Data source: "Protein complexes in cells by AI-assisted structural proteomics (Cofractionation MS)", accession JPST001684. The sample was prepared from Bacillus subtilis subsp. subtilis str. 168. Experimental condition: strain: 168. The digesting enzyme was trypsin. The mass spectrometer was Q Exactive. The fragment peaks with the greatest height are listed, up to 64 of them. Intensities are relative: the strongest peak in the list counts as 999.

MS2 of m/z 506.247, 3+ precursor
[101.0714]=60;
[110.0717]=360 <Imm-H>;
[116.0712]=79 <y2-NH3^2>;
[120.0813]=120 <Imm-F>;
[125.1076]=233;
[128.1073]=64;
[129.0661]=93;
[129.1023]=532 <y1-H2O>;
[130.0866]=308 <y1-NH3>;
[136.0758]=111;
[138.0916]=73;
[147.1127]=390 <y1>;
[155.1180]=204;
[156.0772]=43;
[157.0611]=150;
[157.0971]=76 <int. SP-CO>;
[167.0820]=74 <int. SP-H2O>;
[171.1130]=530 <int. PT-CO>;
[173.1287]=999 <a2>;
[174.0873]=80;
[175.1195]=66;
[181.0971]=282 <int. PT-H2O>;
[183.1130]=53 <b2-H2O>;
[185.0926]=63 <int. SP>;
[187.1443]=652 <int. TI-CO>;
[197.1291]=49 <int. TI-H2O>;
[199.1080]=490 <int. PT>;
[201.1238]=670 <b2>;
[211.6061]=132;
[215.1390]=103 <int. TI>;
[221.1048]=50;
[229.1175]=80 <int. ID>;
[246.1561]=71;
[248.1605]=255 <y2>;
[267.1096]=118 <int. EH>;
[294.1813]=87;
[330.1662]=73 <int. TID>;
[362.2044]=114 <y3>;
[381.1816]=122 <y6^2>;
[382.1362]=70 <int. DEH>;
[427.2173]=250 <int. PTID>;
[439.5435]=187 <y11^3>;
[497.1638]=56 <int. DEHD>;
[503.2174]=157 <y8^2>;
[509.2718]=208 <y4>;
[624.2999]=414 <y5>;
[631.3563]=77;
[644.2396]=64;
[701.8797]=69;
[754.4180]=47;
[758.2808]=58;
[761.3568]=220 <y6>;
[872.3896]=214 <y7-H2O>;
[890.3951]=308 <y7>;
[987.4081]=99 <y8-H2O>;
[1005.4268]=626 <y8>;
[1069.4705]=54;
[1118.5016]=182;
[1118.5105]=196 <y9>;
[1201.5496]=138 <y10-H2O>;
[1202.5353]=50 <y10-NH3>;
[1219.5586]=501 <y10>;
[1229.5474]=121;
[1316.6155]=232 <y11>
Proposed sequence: LSPTIDEHDFNTK
Probability: 0.99
Competing matches: none
Mods: none
Elemental formula: C66H101N17O24
Bonds covered: 11 of 12
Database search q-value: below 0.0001
Protein: Translation initiation factor IF-3 (infC, P55872)
Location: 91-103
Organism: Bacillus subtilis
Measured neutral mass: 1515.719 Da